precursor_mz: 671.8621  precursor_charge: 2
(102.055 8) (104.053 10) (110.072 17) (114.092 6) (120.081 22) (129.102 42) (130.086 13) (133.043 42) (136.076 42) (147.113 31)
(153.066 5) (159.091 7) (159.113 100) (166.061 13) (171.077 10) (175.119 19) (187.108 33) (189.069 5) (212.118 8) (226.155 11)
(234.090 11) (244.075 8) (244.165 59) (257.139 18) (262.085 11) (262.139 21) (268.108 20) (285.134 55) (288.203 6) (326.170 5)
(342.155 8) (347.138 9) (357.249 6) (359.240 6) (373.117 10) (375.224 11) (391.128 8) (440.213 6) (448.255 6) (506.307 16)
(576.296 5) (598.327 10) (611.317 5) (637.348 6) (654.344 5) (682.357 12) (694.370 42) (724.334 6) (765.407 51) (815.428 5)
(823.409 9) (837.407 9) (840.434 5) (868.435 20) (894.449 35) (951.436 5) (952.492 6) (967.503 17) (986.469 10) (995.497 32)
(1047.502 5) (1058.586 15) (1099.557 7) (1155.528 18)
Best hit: FHGGPLDVYLPK
Chance of being right: 0.99
Also possible: -
Mass error: +1.1 ppm
Explained intensity: 36%
Bond coverage: 8 of 11
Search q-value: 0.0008
Organism: Dicentrarchus labrax
Residues the ladder does not order: G4-D7
Ion assignments: 147.11 y1 +K | 244.17 y2 +P | 357.25 y3 +L | 1058.59 y10 | 598.33 y11++ +H | 285.13 b2 +FH | 342.16 b3 +G | 724.33 b7 | 823.41 b8 +V | 986.47 b9 +Y | 1099.56 b10 +L | 129.10 y1-H2O | 130.09 y1-NH3 | 226.16 y2-H2O | 257.14 a2 | 326.17 int PLD | 110.07 H immonium | 120.08 F immonium | 136.08 Y immonium

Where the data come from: Organism(s): Dicentrarchus labrax. Sample conditions: material: liver; time: 85 days of feeding. Digested with trypsin. Acquisition was done on Q Exactive.